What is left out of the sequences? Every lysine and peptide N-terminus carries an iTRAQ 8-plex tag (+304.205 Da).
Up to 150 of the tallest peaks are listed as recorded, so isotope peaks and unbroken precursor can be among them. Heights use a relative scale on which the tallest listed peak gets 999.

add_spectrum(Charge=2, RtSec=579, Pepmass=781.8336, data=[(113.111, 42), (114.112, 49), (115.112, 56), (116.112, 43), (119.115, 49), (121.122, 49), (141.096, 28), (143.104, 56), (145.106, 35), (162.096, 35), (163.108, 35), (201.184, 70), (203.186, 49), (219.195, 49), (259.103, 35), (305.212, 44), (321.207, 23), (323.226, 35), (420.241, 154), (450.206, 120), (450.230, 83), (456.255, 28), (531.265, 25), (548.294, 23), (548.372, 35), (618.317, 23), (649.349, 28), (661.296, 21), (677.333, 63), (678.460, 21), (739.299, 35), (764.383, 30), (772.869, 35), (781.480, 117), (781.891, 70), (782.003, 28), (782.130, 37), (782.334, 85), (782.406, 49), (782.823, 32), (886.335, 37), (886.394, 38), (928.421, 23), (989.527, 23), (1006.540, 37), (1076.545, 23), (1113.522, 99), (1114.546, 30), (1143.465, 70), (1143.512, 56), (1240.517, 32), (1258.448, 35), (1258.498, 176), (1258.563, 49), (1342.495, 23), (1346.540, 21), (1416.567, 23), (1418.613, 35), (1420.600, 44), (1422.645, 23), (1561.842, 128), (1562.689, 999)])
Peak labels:
450.206 → y4
739.299 → y7
1143.465 → y10
420.241 → b1
548.294 → b2
677.333 → b3
1113.522 → b7
531.265 → b2-NH3
649.349 → a3
1562.689 → precursor
305.212 → cleaved tag
113.111 → tag reporter
114.112 → tag reporter
115.112 → tag reporter
116.112 → tag reporter
119.115 → tag reporter
121.122 → tag reporter
Proposed peptide: DQEFSSDMGSR [0.98]
Modifications: only the fixed ones
Explained intensity: 49%
Observed mass: 1561.653 Da
Order not fixed by the main ion series: S5-D7, M8-R11

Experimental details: The specimen is from Arachis hypogaea. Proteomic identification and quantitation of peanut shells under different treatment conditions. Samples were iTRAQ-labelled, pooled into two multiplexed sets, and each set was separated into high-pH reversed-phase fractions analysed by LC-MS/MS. Sample details: run type: fraction series; material: shell; extract: high-pH reversed-phase peptide fraction; itraq channels: mixed treatment conditions. Proteins were proteolysed with trypsin. Acquisition instrument: TripleTOF 5600.